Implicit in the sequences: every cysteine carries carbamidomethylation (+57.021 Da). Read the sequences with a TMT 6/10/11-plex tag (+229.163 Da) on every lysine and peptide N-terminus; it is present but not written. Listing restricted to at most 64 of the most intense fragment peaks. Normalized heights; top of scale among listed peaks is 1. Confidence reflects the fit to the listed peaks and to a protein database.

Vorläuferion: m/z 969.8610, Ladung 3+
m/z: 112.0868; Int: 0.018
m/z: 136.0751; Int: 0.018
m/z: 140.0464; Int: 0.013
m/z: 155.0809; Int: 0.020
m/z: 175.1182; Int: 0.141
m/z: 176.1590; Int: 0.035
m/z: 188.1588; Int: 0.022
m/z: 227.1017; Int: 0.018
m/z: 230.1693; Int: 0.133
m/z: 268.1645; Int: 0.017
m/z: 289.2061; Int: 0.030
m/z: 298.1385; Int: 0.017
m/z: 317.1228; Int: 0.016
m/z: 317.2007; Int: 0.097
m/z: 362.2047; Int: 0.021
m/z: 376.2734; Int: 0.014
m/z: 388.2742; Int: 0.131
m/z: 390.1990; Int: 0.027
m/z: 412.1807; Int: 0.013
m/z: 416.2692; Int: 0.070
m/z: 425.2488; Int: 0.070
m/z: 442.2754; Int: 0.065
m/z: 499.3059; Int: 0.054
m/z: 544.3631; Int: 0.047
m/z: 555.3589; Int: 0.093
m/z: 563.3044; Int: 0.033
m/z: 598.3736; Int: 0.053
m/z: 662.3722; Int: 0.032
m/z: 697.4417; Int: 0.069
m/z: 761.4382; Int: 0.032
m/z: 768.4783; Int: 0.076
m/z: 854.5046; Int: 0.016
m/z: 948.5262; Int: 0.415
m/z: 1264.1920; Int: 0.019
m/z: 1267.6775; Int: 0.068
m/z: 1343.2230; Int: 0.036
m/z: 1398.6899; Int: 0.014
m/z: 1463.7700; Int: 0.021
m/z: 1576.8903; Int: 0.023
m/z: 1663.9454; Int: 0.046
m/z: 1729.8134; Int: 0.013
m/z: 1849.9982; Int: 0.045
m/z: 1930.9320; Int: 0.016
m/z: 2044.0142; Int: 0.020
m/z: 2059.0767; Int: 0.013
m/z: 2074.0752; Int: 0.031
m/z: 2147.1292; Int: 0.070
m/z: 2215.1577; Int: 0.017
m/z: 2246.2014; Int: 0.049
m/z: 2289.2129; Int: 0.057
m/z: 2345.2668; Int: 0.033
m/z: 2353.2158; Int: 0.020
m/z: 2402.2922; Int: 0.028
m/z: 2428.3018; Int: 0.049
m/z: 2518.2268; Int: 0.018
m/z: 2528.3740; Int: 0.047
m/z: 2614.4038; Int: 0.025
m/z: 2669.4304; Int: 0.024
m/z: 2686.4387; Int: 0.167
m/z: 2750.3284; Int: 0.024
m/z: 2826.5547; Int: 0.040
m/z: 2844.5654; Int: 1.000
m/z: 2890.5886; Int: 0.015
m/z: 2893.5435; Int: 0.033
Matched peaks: 948.5262 parent-CH4SO^3, 175.1182 y1, 230.1693 intact tag, 388.2742 a2, 317.2007 b1, 555.3589 y5, 768.4783 b6-CH4SO, 2147.1292 y21, 425.2488 y4-NH3, 416.2692 b2, 697.4417 b5-CH4SO, 1267.6775 y12, 442.2754 y4, 2289.2129 b21-CH4SO, 499.3059 b3-CH4SO, 598.3736 b4-CH4SO, 2246.2014 y22, 2428.3018 y24-CH4SO, 1849.9982 y18, 2345.2668 y23, 563.3044 b3, 662.3722 b4, 761.4382 b5, 289.2061 a1, 2402.2922 b22-CH4SO, 1576.8903 b14-CH4SO, 1463.7700 y14-NH3, 2353.2158 b21, 112.0868 imm R-NH3, 268.1645 int. VAP, 298.1385 int. APE, 854.5046 y8, 412.1807 int. PEAN, 2059.0767 y20-NH3
Call: SVM(+15.99)VVAPEANAIGRPCGVGLEIPGLR (90%)
PTMs: oxidation on M3
Calculated mass: 2906.5673 Da
Error: -2.1 ppm
Share of listed intensity explained: 54%
Cleavages seen: 11 of 25
Protein's organism: Nematostella vectensis
Measured neutral mass: 2906.561 Da
Termini: one end was not made by the enzyme

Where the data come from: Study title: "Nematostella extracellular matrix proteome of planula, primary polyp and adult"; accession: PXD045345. The biological material was derived from Nematostella vectensis. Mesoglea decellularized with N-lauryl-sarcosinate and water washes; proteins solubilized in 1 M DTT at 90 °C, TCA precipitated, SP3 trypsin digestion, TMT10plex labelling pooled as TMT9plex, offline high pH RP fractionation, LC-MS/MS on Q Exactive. The digestion used trypsin. Instrument | Q Exactive.